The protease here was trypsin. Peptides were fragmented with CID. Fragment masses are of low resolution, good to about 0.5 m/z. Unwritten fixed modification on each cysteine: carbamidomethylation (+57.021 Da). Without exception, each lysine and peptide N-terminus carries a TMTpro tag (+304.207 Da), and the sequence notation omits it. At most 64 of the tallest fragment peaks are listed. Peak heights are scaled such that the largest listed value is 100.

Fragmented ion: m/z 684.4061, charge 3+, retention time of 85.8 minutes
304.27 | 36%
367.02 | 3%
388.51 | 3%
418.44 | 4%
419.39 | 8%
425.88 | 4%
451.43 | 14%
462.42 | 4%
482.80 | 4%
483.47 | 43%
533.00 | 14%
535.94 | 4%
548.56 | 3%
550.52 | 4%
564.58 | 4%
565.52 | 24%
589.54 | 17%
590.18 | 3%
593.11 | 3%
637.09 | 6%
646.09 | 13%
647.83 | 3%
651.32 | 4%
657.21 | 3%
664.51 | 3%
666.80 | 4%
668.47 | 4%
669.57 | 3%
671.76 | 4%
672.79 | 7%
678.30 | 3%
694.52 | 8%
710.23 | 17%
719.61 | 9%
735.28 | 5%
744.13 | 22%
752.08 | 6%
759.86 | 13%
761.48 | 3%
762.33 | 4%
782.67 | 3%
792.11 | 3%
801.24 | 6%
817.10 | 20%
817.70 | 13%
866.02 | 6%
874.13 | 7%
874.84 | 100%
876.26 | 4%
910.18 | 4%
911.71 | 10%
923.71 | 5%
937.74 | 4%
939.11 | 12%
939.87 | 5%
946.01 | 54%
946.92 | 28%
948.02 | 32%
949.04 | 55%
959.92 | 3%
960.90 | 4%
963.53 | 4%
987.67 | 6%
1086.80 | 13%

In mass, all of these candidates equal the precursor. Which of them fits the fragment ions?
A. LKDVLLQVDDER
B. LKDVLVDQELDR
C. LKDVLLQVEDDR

A; LKDVLLQVDDER.

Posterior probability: 99%
Peak assignments:
- b10^2, 874.84
- b3^2, 483.47
- y2, 304.27
- b9^2, 817.10
- b7^2, 710.23
- b5^2, 589.54
- b4^2, 533.00
- y9, 1086.80
- b8^2, 759.86
- b6^2, 646.09
- b11^2, 939.11
- y3, 419.39
- y8, 987.67
- b1, 418.44
- a3, 937.74
- y6, 761.48